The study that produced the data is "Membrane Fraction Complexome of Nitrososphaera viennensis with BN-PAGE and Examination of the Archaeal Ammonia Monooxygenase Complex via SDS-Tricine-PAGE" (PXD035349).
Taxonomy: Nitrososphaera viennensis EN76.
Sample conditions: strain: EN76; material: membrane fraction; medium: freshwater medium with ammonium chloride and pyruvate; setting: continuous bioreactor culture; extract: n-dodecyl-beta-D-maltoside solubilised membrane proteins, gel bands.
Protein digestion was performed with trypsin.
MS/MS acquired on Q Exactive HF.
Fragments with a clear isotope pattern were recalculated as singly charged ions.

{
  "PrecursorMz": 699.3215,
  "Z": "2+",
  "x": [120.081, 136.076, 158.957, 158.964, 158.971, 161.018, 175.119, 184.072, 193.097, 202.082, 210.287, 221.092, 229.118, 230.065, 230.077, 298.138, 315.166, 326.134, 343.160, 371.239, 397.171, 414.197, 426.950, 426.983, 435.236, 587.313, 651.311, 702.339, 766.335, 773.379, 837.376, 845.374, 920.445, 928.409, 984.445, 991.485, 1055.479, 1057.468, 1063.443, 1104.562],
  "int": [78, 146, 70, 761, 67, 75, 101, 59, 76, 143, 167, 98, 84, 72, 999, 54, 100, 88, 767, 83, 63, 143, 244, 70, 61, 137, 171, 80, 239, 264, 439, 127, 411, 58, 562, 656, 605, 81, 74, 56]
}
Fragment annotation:
y1 +R	175.119
y3 +M(+15.99)L	435.236
y5 +TD	651.311
y6 +D	766.335
y7 +A	837.376
y8 +F	984.445
y9 +A	1055.479
b2 +ND	230.077
b3 +I	343.160
b4 +A	414.197
y3-CH4SO	371.239
y5-CH4SO	587.313
y6-CH4SO	702.339
y7-CH4SO	773.379
y8-CH4SO	920.445
y9-CH4SO	991.485
y10-CH4SO	1104.562
b3-NH3	326.134
b4-NH3	397.171
a2	202.082
a3	315.166
int DI	229.118
immonium F	120.081
Putative peptide: NDIAFADTDM(+15.99)LR
Assignment confidence: 99%
Modified residues: oxidation on M10
Chemical formula: C58H92N16O22S
Calculated monoisotopic mass: 1396.6293 Da
Precursor mass error: -0.6 ppm
Share of listed intensity explained: 73%
Bond coverage: 8 of 11
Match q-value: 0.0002
Protein: Uncharacterized protein (NVIE_005910, A0A060HGU1)
Location: 402-413
Measured neutral mass: 1396.628 Da
Order not fixed by the main ion series: N1-D2, T8-D9, M10-L11